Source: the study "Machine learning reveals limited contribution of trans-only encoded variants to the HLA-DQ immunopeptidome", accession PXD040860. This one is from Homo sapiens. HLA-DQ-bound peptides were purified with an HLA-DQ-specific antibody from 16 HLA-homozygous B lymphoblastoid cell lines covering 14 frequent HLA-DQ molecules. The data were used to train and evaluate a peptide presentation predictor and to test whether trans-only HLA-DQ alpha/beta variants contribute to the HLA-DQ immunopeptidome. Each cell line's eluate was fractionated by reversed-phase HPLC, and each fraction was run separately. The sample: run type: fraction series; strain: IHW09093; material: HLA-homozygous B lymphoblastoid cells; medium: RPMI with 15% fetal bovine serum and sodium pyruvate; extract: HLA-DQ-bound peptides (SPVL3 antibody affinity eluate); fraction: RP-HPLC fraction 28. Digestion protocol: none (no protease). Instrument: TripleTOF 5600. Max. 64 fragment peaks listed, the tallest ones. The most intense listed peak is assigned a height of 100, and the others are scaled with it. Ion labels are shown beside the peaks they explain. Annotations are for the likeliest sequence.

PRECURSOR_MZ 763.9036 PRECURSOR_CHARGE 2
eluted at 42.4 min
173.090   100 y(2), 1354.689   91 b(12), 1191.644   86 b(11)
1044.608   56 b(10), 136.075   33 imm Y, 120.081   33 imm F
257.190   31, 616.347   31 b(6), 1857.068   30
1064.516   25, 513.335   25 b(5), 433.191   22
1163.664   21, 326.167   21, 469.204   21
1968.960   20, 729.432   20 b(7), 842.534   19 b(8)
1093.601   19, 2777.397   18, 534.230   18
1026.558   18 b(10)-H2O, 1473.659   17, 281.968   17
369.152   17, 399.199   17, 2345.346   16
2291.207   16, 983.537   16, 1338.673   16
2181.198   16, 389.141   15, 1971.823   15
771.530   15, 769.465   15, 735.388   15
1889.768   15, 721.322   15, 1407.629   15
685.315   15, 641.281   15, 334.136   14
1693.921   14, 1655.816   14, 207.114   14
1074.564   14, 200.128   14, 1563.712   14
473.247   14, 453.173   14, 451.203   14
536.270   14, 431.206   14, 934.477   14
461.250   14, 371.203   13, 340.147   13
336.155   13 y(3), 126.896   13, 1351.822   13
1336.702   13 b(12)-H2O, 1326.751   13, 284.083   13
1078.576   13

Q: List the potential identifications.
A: KATLVCLISDFYPG
Reliability: very high
Alternatives: n/a

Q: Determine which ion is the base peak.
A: m/z 173.090 is y(2): the last 2 residues (PG), charge 1+.